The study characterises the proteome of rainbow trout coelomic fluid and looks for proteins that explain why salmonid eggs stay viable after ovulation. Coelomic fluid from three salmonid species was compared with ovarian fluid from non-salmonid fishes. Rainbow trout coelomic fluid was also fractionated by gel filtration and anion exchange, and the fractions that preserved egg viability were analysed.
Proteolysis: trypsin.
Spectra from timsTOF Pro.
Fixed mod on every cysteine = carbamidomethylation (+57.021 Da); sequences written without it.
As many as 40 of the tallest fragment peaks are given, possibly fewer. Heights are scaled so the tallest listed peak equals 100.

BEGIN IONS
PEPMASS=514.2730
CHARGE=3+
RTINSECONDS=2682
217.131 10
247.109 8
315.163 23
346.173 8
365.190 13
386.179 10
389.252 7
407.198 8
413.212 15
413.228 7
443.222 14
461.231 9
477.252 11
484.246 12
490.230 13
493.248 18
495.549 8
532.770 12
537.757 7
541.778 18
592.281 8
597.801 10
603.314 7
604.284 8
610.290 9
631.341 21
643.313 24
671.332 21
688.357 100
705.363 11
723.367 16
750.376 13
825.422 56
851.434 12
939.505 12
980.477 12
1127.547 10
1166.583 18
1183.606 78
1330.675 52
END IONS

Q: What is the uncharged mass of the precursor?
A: 1539.797 Da [(m/z − 1.00728) × 3].

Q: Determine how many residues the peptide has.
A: Number of residues: 15.

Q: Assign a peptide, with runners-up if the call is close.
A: LPFTGSIHGGLQEGK 0.99

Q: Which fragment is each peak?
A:
688.357	y7
1183.606	y12
825.422	y8
1330.675	y13
315.163	y3-H2O
631.341	y6
671.332	y7-NH3
1166.583	y12-NH3
541.778	y11++
413.212	y8++
443.222	y4-H2O
365.190	internal IHGG
490.230	internal PFTGS
532.770	y11-H2O++
484.246	b10++
705.363	y14-H2O++
461.231	y4
346.173	internal PFT
603.314	b6

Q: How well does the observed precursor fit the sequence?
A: The error is -4.8 ppm relative to the theoretical m/z of 514.2755.

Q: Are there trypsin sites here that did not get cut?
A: Zero missed sites.